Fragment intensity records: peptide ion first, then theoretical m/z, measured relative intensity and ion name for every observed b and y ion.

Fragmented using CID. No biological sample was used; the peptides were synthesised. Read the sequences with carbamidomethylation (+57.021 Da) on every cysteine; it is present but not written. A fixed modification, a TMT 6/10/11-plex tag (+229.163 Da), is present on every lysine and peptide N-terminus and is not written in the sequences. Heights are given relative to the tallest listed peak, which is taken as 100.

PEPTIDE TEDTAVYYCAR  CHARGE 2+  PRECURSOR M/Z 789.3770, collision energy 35
331.218/8 <b1> | 406.187/2 <y3> | 416.195/1 <y6^2+>
460.260/15 <b2> | 569.250/7 <y4> | 575.287/88 <b3>
676.335/6 <b4> | 732.313/14 <y5> | 747.372/20 <b5>
831.382/7 <y6> | 846.441/40 <b6> | 902.419/13 <y7>
1003.467/100 <y8> | 1009.504/28 <b7> | 1118.494/17 <y9>
1172.567/10 <b8> | 1247.536/9 <y10> | 1332.598/5 <b9>
1403.635/8 <b10>

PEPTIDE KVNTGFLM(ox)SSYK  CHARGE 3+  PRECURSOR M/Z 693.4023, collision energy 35
376.276/14 <y1> | 479.808/21 <b5^2+> | 539.339/64 <y2>
553.342/57 <b6^2+> | 609.884/100 <b7^2+> | 626.371/21 <y3>
683.402/21 <b8^2+> | 713.403/43 <y4> | 726.918/14 <b9^2+>
770.434/14 <b10^2+> | 851.966/7 <b11^2+> | 860.439/21 <y5>

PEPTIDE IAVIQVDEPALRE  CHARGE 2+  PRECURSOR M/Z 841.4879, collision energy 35
343.254/18 <b1> | 414.291/24 <b2> | 415.206/6 <y7^2+>
417.246/1 <y3> | 488.283/2 <y4> | 513.360/37 <b3>
585.336/73 <y5> | 626.444/22 <b4> | 634.846/1 <y11^2+>
670.364/1 <y12^2+> | 714.378/96 <y6> | 754.502/32 <b5>
767.961/20 <b12^2+> | 829.405/7 <y7> | 853.571/13 <b6>
928.473/10 <y8> | 968.598/100 <b7> | 1056.532/15 <y9>
1097.640/35 <b8> | 1169.616/22 <y10> | 1265.730/2 <b10>
1268.684/12 <y11> | 1339.722/24 <y12> | 1378.814/1 <b11>